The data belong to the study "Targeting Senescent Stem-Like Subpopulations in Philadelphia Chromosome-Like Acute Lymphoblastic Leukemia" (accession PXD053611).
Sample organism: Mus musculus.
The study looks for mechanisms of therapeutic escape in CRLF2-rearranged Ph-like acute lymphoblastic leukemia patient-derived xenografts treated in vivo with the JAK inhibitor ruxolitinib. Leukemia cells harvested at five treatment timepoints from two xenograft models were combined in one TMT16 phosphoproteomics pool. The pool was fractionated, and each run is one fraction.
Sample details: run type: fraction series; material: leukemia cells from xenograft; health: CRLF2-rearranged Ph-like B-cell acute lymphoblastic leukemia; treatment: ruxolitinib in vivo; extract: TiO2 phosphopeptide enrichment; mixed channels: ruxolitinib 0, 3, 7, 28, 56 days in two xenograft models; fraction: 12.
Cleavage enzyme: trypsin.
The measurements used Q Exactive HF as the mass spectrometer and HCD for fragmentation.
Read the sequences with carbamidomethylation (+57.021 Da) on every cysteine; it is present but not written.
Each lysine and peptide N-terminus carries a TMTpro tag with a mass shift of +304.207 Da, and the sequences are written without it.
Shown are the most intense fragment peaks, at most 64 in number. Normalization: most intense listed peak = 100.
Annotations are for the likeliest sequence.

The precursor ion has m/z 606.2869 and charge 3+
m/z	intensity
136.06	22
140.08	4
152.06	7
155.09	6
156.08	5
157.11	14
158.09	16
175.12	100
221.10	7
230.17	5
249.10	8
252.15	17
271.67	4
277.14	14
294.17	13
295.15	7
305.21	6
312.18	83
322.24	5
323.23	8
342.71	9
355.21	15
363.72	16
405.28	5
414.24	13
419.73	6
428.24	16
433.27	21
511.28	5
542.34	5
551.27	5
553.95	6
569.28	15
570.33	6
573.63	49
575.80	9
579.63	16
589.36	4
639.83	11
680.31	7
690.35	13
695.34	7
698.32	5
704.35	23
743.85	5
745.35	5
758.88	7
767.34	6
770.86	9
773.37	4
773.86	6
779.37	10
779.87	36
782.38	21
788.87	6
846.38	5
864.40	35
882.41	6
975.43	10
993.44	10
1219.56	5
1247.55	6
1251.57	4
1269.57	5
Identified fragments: 157.11 [y1-H2O]; 158.09 [y1-NH3]; 175.12 [y1]; 294.17 [y2-H2O]; 295.15 [y2-NH3]; 305.21 [cleaved tag]; 312.18 [y2]; 355.21 [b3-NH3++]; 363.72 [b3++]; 405.28 [a1]; 419.73 [b4-NH3++]; 428.24 [b4++]; 433.27 [b1]; 511.28 [b6-H3PO4++]; 542.34 [a2]; 551.27 [y4-H2O]; 569.28 [y4]; 570.33 [b2]; 573.63 [prec-H3PO4+++]; 575.80 [b7-H3PO4++]; 639.83 [b8-H3PO4++]; 680.31 [y5-H2O]; 698.32 [y5]; 704.35 [b9-H3PO4++]; 767.34 [y6-H3PO4]; 864.40 [y7-H3PO4]; 993.44 [y8-H3PO4]
What it could be:
#1 QHREPS(ph)EQEHR (99%)
Mods: phosphorylation on S6; Formula: C65[13C]7H115N24[15N]2O27P; Theoretical neutral mass: 1815.8338 Da; Error: +2.8 ppm; Cleavages seen: 8 of 10; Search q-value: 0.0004; Precursor neutral mass: 1815.839 Da